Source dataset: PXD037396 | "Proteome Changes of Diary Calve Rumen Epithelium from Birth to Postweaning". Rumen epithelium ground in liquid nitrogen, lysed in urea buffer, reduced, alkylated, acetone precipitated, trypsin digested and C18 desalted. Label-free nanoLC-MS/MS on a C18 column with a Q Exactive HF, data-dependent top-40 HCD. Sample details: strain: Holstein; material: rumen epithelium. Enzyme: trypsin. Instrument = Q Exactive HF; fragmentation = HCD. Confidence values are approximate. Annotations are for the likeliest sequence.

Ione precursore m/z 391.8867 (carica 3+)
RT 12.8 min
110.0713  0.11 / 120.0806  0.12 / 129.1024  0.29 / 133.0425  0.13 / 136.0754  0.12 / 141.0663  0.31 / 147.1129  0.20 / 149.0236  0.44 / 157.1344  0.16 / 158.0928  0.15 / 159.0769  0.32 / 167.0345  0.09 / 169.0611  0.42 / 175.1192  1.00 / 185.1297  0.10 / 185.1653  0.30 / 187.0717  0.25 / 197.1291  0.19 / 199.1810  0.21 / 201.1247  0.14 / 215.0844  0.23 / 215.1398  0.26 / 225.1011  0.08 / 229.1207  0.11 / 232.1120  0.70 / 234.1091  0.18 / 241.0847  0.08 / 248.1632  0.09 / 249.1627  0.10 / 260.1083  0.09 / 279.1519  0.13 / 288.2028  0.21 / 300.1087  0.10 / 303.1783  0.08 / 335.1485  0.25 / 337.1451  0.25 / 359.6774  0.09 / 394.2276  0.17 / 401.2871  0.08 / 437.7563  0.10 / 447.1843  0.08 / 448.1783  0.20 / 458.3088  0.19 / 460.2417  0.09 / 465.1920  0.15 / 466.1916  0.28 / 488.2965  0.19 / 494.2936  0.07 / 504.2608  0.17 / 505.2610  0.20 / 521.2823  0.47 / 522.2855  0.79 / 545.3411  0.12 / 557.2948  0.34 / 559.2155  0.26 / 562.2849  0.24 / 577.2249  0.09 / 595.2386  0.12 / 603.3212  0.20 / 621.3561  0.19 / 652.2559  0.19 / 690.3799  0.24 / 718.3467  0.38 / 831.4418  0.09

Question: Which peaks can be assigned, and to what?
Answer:
  147.1129 y1
  248.1632 y2
  562.2849 y5
  690.3799 y6
  437.7563 y8++
  494.2936 y9++
  187.0717 b2
  129.1024 y1-H2O
  169.0611 b2-H2O
  159.0769 a2

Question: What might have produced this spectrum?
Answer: GELALKDAQTK
Estimated confidence: 0.99